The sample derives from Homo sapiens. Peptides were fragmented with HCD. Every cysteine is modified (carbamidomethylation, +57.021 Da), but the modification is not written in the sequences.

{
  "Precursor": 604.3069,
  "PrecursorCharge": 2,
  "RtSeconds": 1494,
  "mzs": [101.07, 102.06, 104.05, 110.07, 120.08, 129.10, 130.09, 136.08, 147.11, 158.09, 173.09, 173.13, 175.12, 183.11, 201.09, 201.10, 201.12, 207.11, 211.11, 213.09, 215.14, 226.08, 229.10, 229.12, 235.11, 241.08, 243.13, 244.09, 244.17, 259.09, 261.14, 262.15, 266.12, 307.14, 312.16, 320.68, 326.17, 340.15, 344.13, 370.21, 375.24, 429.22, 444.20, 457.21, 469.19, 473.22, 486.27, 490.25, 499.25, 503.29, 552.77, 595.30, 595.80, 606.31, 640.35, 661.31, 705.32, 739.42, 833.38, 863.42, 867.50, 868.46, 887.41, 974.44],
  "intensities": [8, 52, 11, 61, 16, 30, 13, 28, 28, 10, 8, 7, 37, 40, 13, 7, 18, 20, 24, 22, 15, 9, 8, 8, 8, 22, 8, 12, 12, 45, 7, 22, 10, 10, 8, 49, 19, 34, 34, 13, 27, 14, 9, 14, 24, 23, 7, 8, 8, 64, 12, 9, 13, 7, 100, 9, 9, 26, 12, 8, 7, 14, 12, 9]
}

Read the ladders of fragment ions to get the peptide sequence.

The neutral mass is 1206.599 Da for the 2+ precursor at m/z 604.3069.

The y-ion series, read from the C-terminus, with a start of 19.018 (water plus a proton):
y1 175.12: +156.10 = R
y2 262.15: +87.03 = S
y3 375.24: +113.09 = L/I
y4 503.29: +128.05 = Q
y5 640.35: +137.06 = H
y6 739.42: +99.07 = V
y7 868.46: +129.04 = E
Last y ion to MH+: 339.15 = a stretch of undetermined residues

The b ions, taken from the N-terminus, build up from a proton (1.007):
b? 211.11: +210.10 = a stretch of undetermined residues
b? 340.15: +129.04 = E
b? 469.19: +129.04 = E
b? 705.32: +236.13 = maybe H + V; order not shown
b? 833.38: +128.06 = Q
What remains between the final b ion and the whole peptide (MH+, less water)? 356.22 = a stretch of undetermined residues

Putting the steps together: {210.10}EEVHQLSR. This is not a full sequence. Any L could be I.

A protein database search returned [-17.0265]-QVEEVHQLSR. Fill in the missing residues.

[-17.0265]-QV weighs 210.100, for the gap of 210.10.
Whole peptide: calculated 1206.599 Da, measured 1206.599.

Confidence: 99%
Ions assigned:
m/z 175.12: y1
m/z 262.15: y2
m/z 375.24: y3
m/z 503.29: y4
m/z 640.35: y5
m/z 320.68: y5++
m/z 739.42: y6
m/z 370.21: y6++
m/z 868.46: y7
m/z 499.25: y8++
m/z 211.11: b2
m/z 340.15: b3
m/z 469.19: b4
m/z 705.32: b6
m/z 833.38: b7
m/z 158.09: y1-NH3
m/z 486.27: y4-NH3
m/z 490.25: y8-H2O++
m/z 183.11: a2
m/z 312.16: a3
m/z 595.30: parent-H2O++
m/z 595.80: parent-NH3++
m/z 173.13: int LS-CO
m/z 201.12: int LS
m/z 229.12: int VE
m/z 241.08: int EE-H2O
m/z 259.09: int EE
m/z 266.12: int HQ
m/z 101.07: immonium Q
m/z 102.06: immonium E
m/z 110.07: immonium H